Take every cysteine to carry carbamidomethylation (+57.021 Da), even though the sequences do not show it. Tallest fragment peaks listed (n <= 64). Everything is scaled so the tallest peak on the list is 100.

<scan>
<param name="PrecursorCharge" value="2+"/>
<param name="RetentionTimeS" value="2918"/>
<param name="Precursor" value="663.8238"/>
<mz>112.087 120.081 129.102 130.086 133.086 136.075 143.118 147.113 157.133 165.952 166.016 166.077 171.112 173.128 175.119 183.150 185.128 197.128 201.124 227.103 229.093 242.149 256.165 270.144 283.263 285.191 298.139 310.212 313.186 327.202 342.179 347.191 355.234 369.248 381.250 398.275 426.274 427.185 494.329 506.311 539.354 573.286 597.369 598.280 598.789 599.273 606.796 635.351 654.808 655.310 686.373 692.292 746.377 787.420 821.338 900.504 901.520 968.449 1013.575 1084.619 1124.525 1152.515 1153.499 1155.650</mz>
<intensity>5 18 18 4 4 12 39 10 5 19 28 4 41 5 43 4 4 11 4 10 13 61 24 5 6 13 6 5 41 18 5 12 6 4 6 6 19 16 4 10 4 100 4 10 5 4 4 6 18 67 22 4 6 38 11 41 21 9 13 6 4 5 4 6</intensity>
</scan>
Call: NNLAGAEELFAR and a sodium ion in place of a proton (+21.982 Da), position not fixed by the fragments, probability 90%
Identified fragments:
655.310  precursor-NH3²⁺
242.149  internal LAG
175.119  y1
313.186  internal LAGA
120.081  Imm-F
654.808  precursor-H2O²⁺
229.093  b2
821.338  b8
598.280  y11-NH3²⁺
506.311  y4
968.449  y9-NH3
635.351  y5
1152.515  b11
112.087  Imm-R-NH3
342.179  b3
606.796  y11²⁺
1124.525  a11
692.292  b7

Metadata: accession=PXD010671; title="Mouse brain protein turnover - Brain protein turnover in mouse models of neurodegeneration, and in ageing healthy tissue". The origin of the sample is Mus musculus. Mice fed 13C6-lysine diet for 6-8 days; tissue fractionated, proteins detergent-extracted, SDS-PAGE, 16 gel slices in-gel trypsin digested; nanoLC C18 120 min gradient, Q Exactive Plus DDA HCD; SILAM turnover and label-free quantification in MaxQuant. Digestion enzyme: trypsin. Fragment ions were generated by HCD.